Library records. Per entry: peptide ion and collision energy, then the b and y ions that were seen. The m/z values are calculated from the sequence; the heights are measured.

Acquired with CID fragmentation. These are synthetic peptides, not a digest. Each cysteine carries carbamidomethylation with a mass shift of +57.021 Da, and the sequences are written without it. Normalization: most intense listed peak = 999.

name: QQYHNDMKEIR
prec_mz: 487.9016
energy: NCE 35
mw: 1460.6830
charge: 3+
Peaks
175.119 (I=28) <y1>
209.126 (I=2) <y3^2>
257.124 (I=11) <b2>
273.174 (I=26) <y4^2>
279.127 (I=1) <b4^2>
288.203 (I=323) <y2>
336.148 (I=3) <b5^2>
338.694 (I=999) <y5^2>
393.662 (I=7) <b6^2>
396.208 (I=19) <y6^2>
417.246 (I=125) <y3>
453.229 (I=123) <y7^2>
459.182 (I=18) <b7^2>
521.759 (I=113) <y8^2>
523.230 (I=17) <b8^2>
545.341 (I=83) <y4>
557.247 (I=4) <b4>
587.751 (I=64) <b9^2>
603.290 (I=185) <y9^2>
644.293 (I=22) <b10^2>
667.320 (I=6) <y10^2>
671.290 (I=4) <b5>
676.381 (I=49) <y5>
786.317 (I=62) <b6>
791.408 (I=10) <y6>
905.451 (I=6) <y7>
917.357 (I=5) <b7>
1045.452 (I=1) <b8>

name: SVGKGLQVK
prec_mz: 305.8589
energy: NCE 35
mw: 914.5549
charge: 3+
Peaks
123.594 (I=1) <y2^2>
147.113 (I=11) <y1>
186.616 (I=15) <b4^2>
187.108 (I=140) <b2>
215.126 (I=1) <b5^2>
244.129 (I=2) <b3>
244.166 (I=2) <y4^2>
246.181 (I=6) <y2>
271.668 (I=3) <b6^2>
272.676 (I=2) <y5^2>
335.698 (I=3) <b7^2>
336.724 (I=3) <y6^2>
365.235 (I=999) <y7^2>
372.224 (I=2) <b4>
374.240 (I=6) <y3>
385.232 (I=2) <b8^2>
414.769 (I=39) <y8^2>
429.246 (I=1) <b5>
487.324 (I=1) <y4>
542.330 (I=1) <b6>
544.345 (I=18) <y5>
670.388 (I=1) <b7>
729.462 (I=1) <y7>

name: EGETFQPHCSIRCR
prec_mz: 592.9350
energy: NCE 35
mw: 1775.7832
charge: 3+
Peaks
168.078 (I=1) <y2^2>
175.119 (I=7) <y1>
187.071 (I=4) <b2>
246.129 (I=4) <y3^2>
302.671 (I=4) <y4^2>
316.114 (I=15) <b3>
335.150 (I=3) <y2>
346.187 (I=21) <y5^2>
417.162 (I=11) <b4>
426.202 (I=48) <y6^2>
491.251 (I=7) <y3>
494.732 (I=19) <y7^2>
543.258 (I=719) <y8^2>
543.719 (I=376) <b9^2>
564.230 (I=28) <b5>
587.235 (I=999) <b10^2>
604.335 (I=2) <y4>
607.287 (I=232) <y9^2>
680.822 (I=253) <y10^2>
691.367 (I=3) <y5>
692.289 (I=11) <b6>
721.828 (I=2) <b12^2>
731.346 (I=172) <y11^2>
789.341 (I=3) <b7>
795.867 (I=55) <y12^2>
824.378 (I=9) <y13^2>
851.397 (I=2) <y6>
926.400 (I=3) <b8>
988.456 (I=1) <y7>
1085.509 (I=1) <y8>
1086.431 (I=1) <b9>

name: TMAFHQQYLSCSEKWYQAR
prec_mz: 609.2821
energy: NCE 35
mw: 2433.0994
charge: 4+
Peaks
175.119 (I=8) <y1>
233.095 (I=323) <b2>
246.156 (I=15) <y2>
269.143 (I=5) <y4^2>
294.634 (I=10) <b5^2>
304.133 (I=76) <b3>
327.503 (I=2) <y7^3>
356.514 (I=31) <y8^3>
358.663 (I=17) <b6^2>
362.182 (I=12) <y5^2>
374.215 (I=41) <y3>
422.692 (I=45) <b7^2>
426.230 (I=51) <y6^2>
438.868 (I=29) <y10^3>
451.201 (I=28) <b4>
476.563 (I=40) <y11^3>
504.224 (I=91) <b8^2>
530.917 (I=42) <y12^3>
534.267 (I=76) <y8^2>
537.278 (I=57) <y4>
560.766 (I=89) <b9^2>
571.257 (I=113) <b14^3>
573.603 (I=65) <y13^3>
588.260 (I=112) <b5>
614.282 (I=18) <y9^2>
616.290 (I=6) <y14^3>
633.284 (I=19) <b15^3>
657.798 (I=459) <y10^2>
661.976 (I=175) <y15^3>
684.297 (I=21) <b11^2>
687.638 (I=37) <b16^3>
714.340 (I=407) <y11^2>
716.318 (I=49) <b6>
723.357 (I=205) <y5>
727.813 (I=15) <b12^2>
730.324 (I=113) <b17^3>
778.358 (I=999) <y18^3>
792.334 (I=70) <b13^2>
795.872 (I=303) <y12^2>
844.377 (I=45) <b7>
851.452 (I=44) <y6>
856.382 (I=92) <b14^2>
859.901 (I=50) <y13^2>
923.931 (I=146) <y14^2>
949.422 (I=28) <b15^2>
980.495 (I=6) <y7>
992.460 (I=28) <y15^2>
1007.440 (I=36) <b8>
1030.953 (I=5) <b16^2>
1067.527 (I=6) <y8>
1101.513 (I=2) <y17^2>
1120.524 (I=9) <b9>
1207.556 (I=2) <b10>
1367.587 (I=1) <b11>
1583.662 (I=1) <b13>

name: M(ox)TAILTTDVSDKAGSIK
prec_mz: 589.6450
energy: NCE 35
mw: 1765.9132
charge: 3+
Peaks
174.118 (I=2) <y3^2>
238.147 (I=10) <y5^2>
249.090 (I=160) <b2>
260.197 (I=8) <y2>
302.195 (I=121) <y6^2>
320.127 (I=95) <b3>
347.229 (I=17) <y3>
403.224 (I=45) <y8^2>
404.250 (I=18) <y4>
433.212 (I=57) <b4>
452.759 (I=213) <y9^2>
475.287 (I=44) <y5>
510.272 (I=61) <y10^2>
546.296 (I=69) <b5>
603.382 (I=31) <y6>
611.320 (I=367) <y12^2>
646.824 (I=17) <b12^2>
647.343 (I=36) <b6>
667.862 (I=983) <y13^2>
682.342 (I=10) <b13^2>
718.409 (I=32) <y7>
724.404 (I=999) <y14^2>
748.391 (I=38) <b7>
754.369 (I=83) <b15^2>
759.922 (I=934) <y15^2>
805.441 (I=52) <y8>
810.446 (I=92) <y16^2>
810.911 (I=144) <b16^2>
863.418 (I=22) <b8>
904.510 (I=9) <y9>
962.486 (I=9) <b9>
1019.537 (I=3) <y10>
1049.518 (I=4) <b10>
1120.584 (I=3) <y11>
1164.545 (I=4) <b11>
1221.632 (I=1) <y12>

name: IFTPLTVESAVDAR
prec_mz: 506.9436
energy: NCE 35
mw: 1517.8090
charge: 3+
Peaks
175.119 (I=10) <y1>
181.095 (I=4) <y3^2>
230.629 (I=55) <y4^2>
246.156 (I=127) <y2>
261.160 (I=22) <b2>
266.148 (I=47) <y5^2>
309.664 (I=283) <y6^2>
361.183 (I=383) <y3>
362.207 (I=81) <b3>
374.185 (I=91) <y7^2>
423.719 (I=55) <y8^2>
459.260 (I=19) <b4>
460.251 (I=999) <y4>
474.243 (I=60) <y9^2>
531.289 (I=208) <y5>
572.344 (I=45) <b5>
618.321 (I=388) <y6>
629.836 (I=40) <y12^2>
673.392 (I=25) <b6>
703.370 (I=7) <y13^2>
747.363 (I=93) <y7>
772.460 (I=16) <b7>
846.432 (I=7) <y8>
901.503 (I=15) <b8>
947.479 (I=1) <y9>
988.535 (I=9) <b9>
1059.572 (I=8) <b10>
1060.563 (I=3) <y10>

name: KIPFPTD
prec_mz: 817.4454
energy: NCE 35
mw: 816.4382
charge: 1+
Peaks
235.092 (I=11) <y2>
242.186 (I=2) <b2>
332.145 (I=524) <y3>
339.239 (I=3) <b3>
479.214 (I=49) <y4>
486.307 (I=91) <b4>
576.266 (I=999) <y5>
583.360 (I=6) <b5>
684.408 (I=185) <b6>
689.350 (I=184) <y6>

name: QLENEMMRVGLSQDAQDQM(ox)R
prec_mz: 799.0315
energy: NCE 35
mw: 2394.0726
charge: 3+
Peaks
242.150 (I=51) <b2>
283.124 (I=4) <y4^2>
322.154 (I=90) <y2>
347.153 (I=34) <y5^2>
371.193 (I=70) <b3>
382.671 (I=22) <y6^2>
440.185 (I=41) <y7^2>
450.213 (I=547) <y3>
485.235 (I=33) <b4>
504.214 (I=113) <y8^2>
516.734 (I=57) <b8^2>
547.730 (I=473) <y9^2>
565.240 (I=676) <y4>
566.268 (I=226) <b9^2>
594.779 (I=136) <b10^2>
604.272 (I=112) <y10^2>
614.278 (I=37) <b5>
632.783 (I=376) <y11^2>
651.321 (I=256) <b11^2>
682.317 (I=343) <y12^2>
693.298 (I=612) <y5>
745.319 (I=51) <b6>
758.866 (I=215) <b13^2>
760.368 (I=658) <y13^2>
764.336 (I=999) <y6>
816.379 (I=274) <b14^2>
825.888 (I=446) <y14^2>
851.898 (I=247) <b15^2>
876.359 (I=61) <b7>
879.362 (I=842) <y7>
891.408 (I=775) <y15^2>
915.927 (I=370) <b16^2>
955.930 (I=376) <y16^2>
1007.421 (I=290) <y8>
1032.460 (I=73) <b8>
1037.470 (I=133) <b18^2>
1094.453 (I=599) <y9>
1131.529 (I=152) <b9>
1134.014 (I=79) <y19^2>
1188.550 (I=60) <b10>
1207.537 (I=85) <y10>
1264.559 (I=267) <y11>
1301.634 (I=97) <b11>
1363.627 (I=46) <y12>
1388.666 (I=33) <b12>
1516.725 (I=5) <b13>
1519.728 (I=6) <y13>
1631.752 (I=7) <b14>

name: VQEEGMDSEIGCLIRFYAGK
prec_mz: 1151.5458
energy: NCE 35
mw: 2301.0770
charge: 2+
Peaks
357.177 (I=11) <b3>
438.235 (I=58) <y4>
486.219 (I=43) <b4>
543.241 (I=48) <b5>
585.303 (I=138) <y5>
649.358 (I=58) <y11^2>
674.281 (I=55) <b6>
741.404 (I=456) <y6>
757.395 (I=171) <y13^2>
789.308 (I=196) <b7>
814.909 (I=57) <y14^2>
854.488 (I=247) <y7>
859.398 (I=160) <b15^2>
876.340 (I=81) <b8>
880.429 (I=91) <y15^2>
908.940 (I=571) <y16^2>
967.572 (I=233) <y8>
973.461 (I=470) <y17^2>
1005.383 (I=472) <b9>
1014.464 (I=133) <b17^2>
1037.982 (I=530) <y18^2>
1049.982 (I=99) <b18^2>
1078.493 (I=216) <b19^2>
1102.012 (I=281) <y19^2>
1127.603 (I=186) <y9>
1184.625 (I=918) <y10>
1297.708 (I=448) <y11>
1335.519 (I=50) <b12>
1426.751 (I=140) <y12>
1448.603 (I=79) <b13>
1513.783 (I=999) <y13>
1561.687 (I=85) <b14>
1628.810 (I=249) <y14>
1717.788 (I=182) <b15>
1759.851 (I=77) <y15>
1816.872 (I=160) <y16>
1864.857 (I=159) <b16>
1945.915 (I=39) <y17>

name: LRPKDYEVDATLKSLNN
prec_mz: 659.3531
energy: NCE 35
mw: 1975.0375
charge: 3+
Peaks
247.104 (I=49) <y2>
248.174 (I=32) <b4^2>
270.192 (I=351) <b2>
288.161 (I=13) <y5^2>
305.687 (I=29) <b5^2>
360.188 (I=12) <y3>
367.245 (I=13) <b3>
387.219 (I=41) <b6^2>
395.227 (I=28) <y7^2>
447.220 (I=39) <y4>
451.740 (I=177) <b7^2>
488.259 (I=24) <y9^2>
495.340 (I=100) <b4>
501.274 (I=497) <b8^2>
537.793 (I=55) <y10^2>
558.788 (I=813) <b9^2>
575.315 (I=353) <y5>
594.306 (I=664) <b10^2>
602.314 (I=122) <y11^2>
610.367 (I=427) <b5>
644.830 (I=333) <b11^2>
683.846 (I=67) <y12^2>
688.399 (I=343) <y6>
701.372 (I=617) <b12^2>
741.360 (I=17) <y13^2>
765.420 (I=313) <b13^2>
773.430 (I=113) <b6>
789.446 (I=451) <y7>
805.407 (I=92) <y14^2>
808.936 (I=102) <b14^2>
853.933 (I=123) <y15^2>
860.484 (I=334) <y8>
865.478 (I=671) <b15^2>
902.473 (I=163) <b7>
922.499 (I=999) <b16^2>
975.511 (I=451) <y9>
1001.541 (I=87) <b8>
1074.579 (I=115) <y10>
1116.568 (I=57) <b9>
1187.605 (I=30) <b10>
1203.622 (I=15) <y11>
1288.653 (I=10) <b11>
1366.685 (I=1) <y12>
1401.737 (I=22) <b12>
1481.712 (I=2) <y13>
1529.832 (I=2) <b13>

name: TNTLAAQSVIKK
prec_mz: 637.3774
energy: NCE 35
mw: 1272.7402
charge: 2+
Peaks
216.098 (I=135) <b2>
275.208 (I=89) <y2>
317.146 (I=168) <b3>
387.248 (I=6) <y7^2>
388.292 (I=98) <y3>
422.766 (I=38) <y8^2>
430.230 (I=45) <b4>
479.308 (I=60) <y9^2>
487.360 (I=67) <y4>
501.267 (I=61) <b5>
529.832 (I=487) <y10^2>
564.325 (I=9) <b11^2>
572.304 (I=54) <b6>
574.392 (I=178) <y5>
586.854 (I=131) <y11^2>
700.362 (I=31) <b7>
702.451 (I=185) <y6>
773.488 (I=642) <y7>
787.394 (I=18) <b8>
844.525 (I=999) <y8>
886.463 (I=40) <b9>
957.609 (I=351) <y9>
999.547 (I=70) <b10>
1058.657 (I=227) <y10>
1127.642 (I=29) <b11>
1172.700 (I=1) <y11>

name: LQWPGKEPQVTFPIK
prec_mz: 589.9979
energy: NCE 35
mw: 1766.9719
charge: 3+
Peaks
179.128 (I=1) <y3^2>
242.150 (I=136) <b2>
260.197 (I=5) <y2>
303.186 (I=1) <y5^2>
352.721 (I=1) <y6^2>
357.250 (I=4) <y3>
420.224 (I=3) <b7^2>
428.229 (I=133) <b3>
465.276 (I=23) <y8^2>
504.318 (I=18) <y4>
525.282 (I=5) <b4>
529.798 (I=3) <y9^2>
532.780 (I=18) <b9^2>
582.303 (I=13) <b5>
582.314 (I=13) <b10^2>
593.845 (I=1) <y10^2>
605.366 (I=17) <y5>
622.356 (I=14) <y11^2>
632.838 (I=6) <b11^2>
670.882 (I=619) <y12^2>
704.434 (I=13) <y6>
706.372 (I=4) <b12^2>
710.398 (I=3) <b6>
754.898 (I=21) <b13^2>
763.922 (I=999) <y13^2>
811.440 (I=4) <b14^2>
832.493 (I=4) <y7>
839.441 (I=12) <b7>
929.545 (I=4) <y8>
936.494 (I=1) <b8>
1058.588 (I=1) <y9>
1064.552 (I=1) <b9>

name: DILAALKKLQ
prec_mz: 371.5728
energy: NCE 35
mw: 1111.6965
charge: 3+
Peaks
147.076 (I=12) <y1>
229.118 (I=141) <b2>
260.160 (I=4) <y2>
315.221 (I=8) <y5^2>
342.202 (I=17) <b3>
350.739 (I=17) <y6^2>
363.231 (I=69) <b7^2>
386.258 (I=69) <y7^2>
413.239 (I=3) <b4>
442.800 (I=999) <y8^2>
484.277 (I=6) <b5>
499.342 (I=13) <y9^2>
516.350 (I=5) <y4>
597.361 (I=4) <b6>
629.434 (I=2) <y5>
700.472 (I=1) <y6>
725.456 (I=1) <b7>

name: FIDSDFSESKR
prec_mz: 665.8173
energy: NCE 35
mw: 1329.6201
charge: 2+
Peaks
261.160 (I=102) <b2>
303.214 (I=22) <y2>
303.664 (I=22) <y5^2>
376.187 (I=115) <b3>
377.198 (I=68) <y6^2>
390.246 (I=160) <y3>
434.712 (I=18) <y7^2>
463.219 (I=28) <b4>
478.228 (I=223) <y8^2>
519.289 (I=107) <y4>
535.741 (I=673) <y9^2>
578.246 (I=146) <b5>
592.283 (I=213) <y10^2>
606.321 (I=320) <y5>
725.314 (I=35) <b6>
753.389 (I=524) <y6>
812.346 (I=20) <b7>
868.416 (I=223) <y7>
941.389 (I=37) <b8>
955.448 (I=360) <y8>
1028.421 (I=10) <b9>
1070.475 (I=999) <y9>
1156.516 (I=40) <b10>
1183.559 (I=25) <y10>